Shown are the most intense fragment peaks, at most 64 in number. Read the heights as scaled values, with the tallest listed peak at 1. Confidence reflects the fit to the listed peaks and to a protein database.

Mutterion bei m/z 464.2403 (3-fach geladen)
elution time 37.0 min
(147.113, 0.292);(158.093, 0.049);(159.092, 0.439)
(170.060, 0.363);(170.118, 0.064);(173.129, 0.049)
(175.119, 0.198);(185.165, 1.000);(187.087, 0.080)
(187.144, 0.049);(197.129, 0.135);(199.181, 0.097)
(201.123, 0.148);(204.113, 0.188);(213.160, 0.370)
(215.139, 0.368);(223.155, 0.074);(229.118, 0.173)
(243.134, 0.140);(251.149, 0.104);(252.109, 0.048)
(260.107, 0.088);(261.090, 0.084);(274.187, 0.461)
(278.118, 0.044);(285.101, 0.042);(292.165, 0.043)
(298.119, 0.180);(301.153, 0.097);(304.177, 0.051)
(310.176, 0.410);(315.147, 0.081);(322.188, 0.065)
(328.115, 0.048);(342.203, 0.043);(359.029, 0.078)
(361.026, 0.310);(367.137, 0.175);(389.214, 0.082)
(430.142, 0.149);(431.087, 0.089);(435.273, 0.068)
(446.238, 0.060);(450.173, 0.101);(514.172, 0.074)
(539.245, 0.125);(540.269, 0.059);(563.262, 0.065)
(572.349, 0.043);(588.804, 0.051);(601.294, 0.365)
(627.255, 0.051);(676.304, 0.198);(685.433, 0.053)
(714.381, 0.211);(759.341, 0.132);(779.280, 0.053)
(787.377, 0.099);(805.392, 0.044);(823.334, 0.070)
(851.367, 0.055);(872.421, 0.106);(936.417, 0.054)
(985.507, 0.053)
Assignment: LVELLM[Oxidation]HNDYK
Conf.: secure
Modified residues: oxidation on M6
Elemental formula: C62H99N15O19S
Theoretical neutral mass: 1389.6962 Da
Precursor mass error: +2.0 ppm
Matched intensity: 34%
Bonds covered: 8 of 10
Order not shown by the fragments: L1-V2, N8-D9
Fragment matches: 147.11 -> y1+; 310.18 -> y2+; 539.25 -> y4+; 676.30 -> y5+; 823.33 -> y6+; 936.42 -> y7+; 213.16 -> b2+; 342.20 -> b3+; 292.17 -> y2-H2O+; 759.34 -> y6-CH4SO+; 872.42 -> y7-CH4SO+; 985.51 -> y8-CH4SO+; 185.17 -> a2+; 367.14 -> HND internal; 514.17 -> M[Oxidation]HND internal

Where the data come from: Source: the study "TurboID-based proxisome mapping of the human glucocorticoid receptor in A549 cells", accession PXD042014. This sample is of Homo sapiens origin. The peptides result from digestion with trypsin. Data were collected with HCD fragmentation on Q Exactive HF.